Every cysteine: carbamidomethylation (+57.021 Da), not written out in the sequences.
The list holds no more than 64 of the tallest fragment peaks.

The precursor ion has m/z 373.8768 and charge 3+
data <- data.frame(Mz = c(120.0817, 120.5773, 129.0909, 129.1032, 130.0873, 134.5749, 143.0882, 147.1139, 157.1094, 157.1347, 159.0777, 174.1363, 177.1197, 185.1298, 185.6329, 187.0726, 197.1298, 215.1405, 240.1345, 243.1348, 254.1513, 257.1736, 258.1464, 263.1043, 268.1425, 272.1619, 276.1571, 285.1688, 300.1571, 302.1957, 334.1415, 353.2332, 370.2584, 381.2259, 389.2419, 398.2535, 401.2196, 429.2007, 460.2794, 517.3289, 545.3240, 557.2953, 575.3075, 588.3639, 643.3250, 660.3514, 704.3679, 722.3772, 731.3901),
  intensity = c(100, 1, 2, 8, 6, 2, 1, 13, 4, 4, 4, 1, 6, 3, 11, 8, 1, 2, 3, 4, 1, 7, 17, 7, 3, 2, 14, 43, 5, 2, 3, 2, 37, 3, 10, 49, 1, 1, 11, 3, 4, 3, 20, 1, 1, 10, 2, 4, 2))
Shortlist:
* RQIFDALEK - 99%
Modified residues: none
Chemical formula: C50H82N14O15
Theoretical neutral mass: 1118.6084 Da
Mass error: +0.1 ppm
Residues the ladder does not order: R1-Q2
Matched peaks: y1 (147.1139); y2 (276.1571); y3 (389.2419); y4 (460.2794); y5 (575.3075); y6 (722.3772); b2 (285.1688); b2(2+) (143.0882); b3 (398.2535); b4 (545.3240); b5 (660.3514); b6 (731.3901); y1-H2O (129.1032); y1-NH3 (130.0873); y2-H2O (258.1464); y5-H2O (557.2953); y6-H2O (704.3679); b2-NH3 (268.1425); b2-NH3(2+) (134.5749); b3-NH3 (381.2259); b5-NH3 (643.3250); a2 (257.1736); a3 (370.2584); a4 (517.3289); int. AL-CO (157.1347); int. DA-CO (159.0777); int. AL (185.1298); int. DA (187.0726); int. LE-CO (215.1405); int. LE (243.1348); int. FD (263.1043); int. DAL (300.1571); int. FDA (334.1415); int. DALE (429.2007); imm(F) (120.0817)

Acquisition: The peptides result from digestion with trypsin. The fragmentation method was HCD, and the measurements were made on Orbitrap Exploris 480.